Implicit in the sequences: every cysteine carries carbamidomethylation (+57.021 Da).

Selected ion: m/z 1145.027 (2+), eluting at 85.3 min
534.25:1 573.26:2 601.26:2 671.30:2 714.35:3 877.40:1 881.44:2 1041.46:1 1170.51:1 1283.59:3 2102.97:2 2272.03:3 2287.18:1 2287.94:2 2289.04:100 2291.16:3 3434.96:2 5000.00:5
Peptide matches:
1) ADDWLLYELECPLHMNNR - 0.80
2) ADDWLLYEIECPIHMNNR - 0.10
Fragment annotation for the leading candidate:
  534.25 y4
  573.26 a5
  601.26 b5
  671.30 y5
  714.35 b6
  877.40 b7
  881.44 y7
  1041.46 y8
  1170.51 y9
  1283.59 y10
  2102.97 y16
  2289.04 precursor

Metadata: Source organism: Adineta vaga. Sample conditions: material: whole animal soluble protein extract. Proteins were cut into peptides with trypsin. The mass spectrometer used for acquisition was timsTOF Pro.